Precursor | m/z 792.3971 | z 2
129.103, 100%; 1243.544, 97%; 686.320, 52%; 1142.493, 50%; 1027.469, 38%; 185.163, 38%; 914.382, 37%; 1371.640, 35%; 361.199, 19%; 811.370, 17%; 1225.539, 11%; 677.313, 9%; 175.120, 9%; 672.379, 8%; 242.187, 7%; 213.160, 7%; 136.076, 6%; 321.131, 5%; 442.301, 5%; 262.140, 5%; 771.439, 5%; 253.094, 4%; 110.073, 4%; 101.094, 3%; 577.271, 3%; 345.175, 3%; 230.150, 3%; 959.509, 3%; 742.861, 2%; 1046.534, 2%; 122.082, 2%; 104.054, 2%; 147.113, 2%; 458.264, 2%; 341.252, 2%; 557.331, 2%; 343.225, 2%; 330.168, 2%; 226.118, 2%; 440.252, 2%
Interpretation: VIKTDLCSFSEWR
How sure: secure, 99%
Molecular formula: C71H110N18O21S; Bond coverage: 10 of 12; Residues whose order the peaks leave open: S8-F9, S10-E11
Peak assignments: 1243.544 y10, 686.320 y11^2, 1142.493 y9, 1027.469 y8, 185.163 a2, 914.382 y7, 1371.640 y11, 361.199 y2, 811.370 y6, 1225.539 y10-18, 677.313 y11-18^2, 175.120 y1, 242.187 int. IK, 213.160 b2, 442.301 b4, 577.271 y4, 345.175 int. KTD, 230.150 int. KT, 742.861 y12^2, 458.264 int. IKTD, 341.252 b3, 557.331 b5, 330.168 int. TDL

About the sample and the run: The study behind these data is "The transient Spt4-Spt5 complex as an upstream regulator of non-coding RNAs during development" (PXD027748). The sample was obtained from Paramecium tetraurelia. Recorded for this sample: material: whole-cell extract; time: beginning of sexual cycle (meiosis); medium: WGP medium, then starved; extract: anti-FLAG immunoprecipitate. Digestion of the proteins employed trypsin. MS instrument: Q Exactive.